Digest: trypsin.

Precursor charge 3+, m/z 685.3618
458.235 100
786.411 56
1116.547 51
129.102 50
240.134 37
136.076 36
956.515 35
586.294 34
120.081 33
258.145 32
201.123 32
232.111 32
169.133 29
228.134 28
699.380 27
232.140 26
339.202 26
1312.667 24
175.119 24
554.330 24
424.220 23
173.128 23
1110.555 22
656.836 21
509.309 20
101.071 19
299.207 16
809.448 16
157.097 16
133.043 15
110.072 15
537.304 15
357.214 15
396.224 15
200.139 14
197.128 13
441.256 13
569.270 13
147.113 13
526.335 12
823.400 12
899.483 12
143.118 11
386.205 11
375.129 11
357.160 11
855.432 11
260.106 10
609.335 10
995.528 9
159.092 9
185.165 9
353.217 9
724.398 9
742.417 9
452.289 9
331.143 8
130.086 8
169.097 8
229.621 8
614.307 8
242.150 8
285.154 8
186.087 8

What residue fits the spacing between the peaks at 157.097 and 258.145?
That is a gap of 101.048, so it matches threonine (T) (residue mass 101.048).

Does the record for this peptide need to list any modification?
Reportable modification: yes; carbamidomethylation on C11.

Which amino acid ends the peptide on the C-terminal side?
Arginine, written R.

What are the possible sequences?
GVTVLSGQPVC[Carbamidomethyl]GLSLQPEGR
Reliability: 99%

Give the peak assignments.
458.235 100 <y4>
786.411 56 <y7>
1116.547 51 <y10>
129.102 50 <a2>
240.134 37 <b3-H2O>
136.076 36 <unknown>
956.515 35 <y9>
586.294 34 <y5>
120.081 33 <unknown>
258.145 32 <b3>
201.123 32 <int VT>
232.111 32 <int VC[Carbamidomethyl]-CO>
169.133 29 <int PV-CO>
228.134 28 <unknown>
699.380 27 <y6>
232.140 26 <y2>
339.202 26 <b4-H2O>
1312.667 24 <y12>
175.119 24 <y1>
554.330 24 <unknown>
424.220 23 <unknown>
173.128 23 <int VT-CO>
1110.555 22 <unknown>
656.836 21 <y12²⁺>
509.309 20 <unknown>
101.071 19 <imm Q>
299.207 16 <unknown>
809.448 16 <unknown>
157.097 16 <b2>
133.043 15 <imm C(cam)>
110.072 15 <unknown>
537.304 15 <unknown>
357.214 15 <b4>
396.224 15 <unknown>
200.139 14 <unknown>
197.128 13 <int PV>
441.256 13 <unknown>
569.270 13 <y5-NH3>
147.113 13 <unknown>
526.335 12 <unknown>
823.400 12 <unknown>
899.483 12 <unknown>
143.118 11 <unknown>
386.205 11 <int LSGQ>
375.129 11 <unknown>
357.160 11 <int PVC[Carbamidomethyl]>
855.432 11 <unknown>
260.106 10 <int VC[Carbamidomethyl]>
609.335 10 <unknown>
995.528 9 <unknown>
159.092 9 <unknown>
185.165 9 <unknown>
353.217 9 <unknown>
724.398 9 <b8-H2O>
742.417 9 <unknown>
452.289 9 <b5-H2O>
331.143 8 <int C[Carbamidomethyl]GL>
130.086 8 <unknown>
169.097 8 <unknown>
229.621 8 <y4²⁺>
614.307 8 <unknown>
242.150 8 <int LQ>
285.154 8 <unknown>
186.087 8 <int GQ>

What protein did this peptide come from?
Protoporphyrinogen oxidase (Ppox, P51175), residues 248 to 267.

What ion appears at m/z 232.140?
At m/z 232.140: y2, corresponding to the last 2 residues (GR), charge 1+.

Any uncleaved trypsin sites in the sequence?
None.

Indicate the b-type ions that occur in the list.
b2, b3 and b4.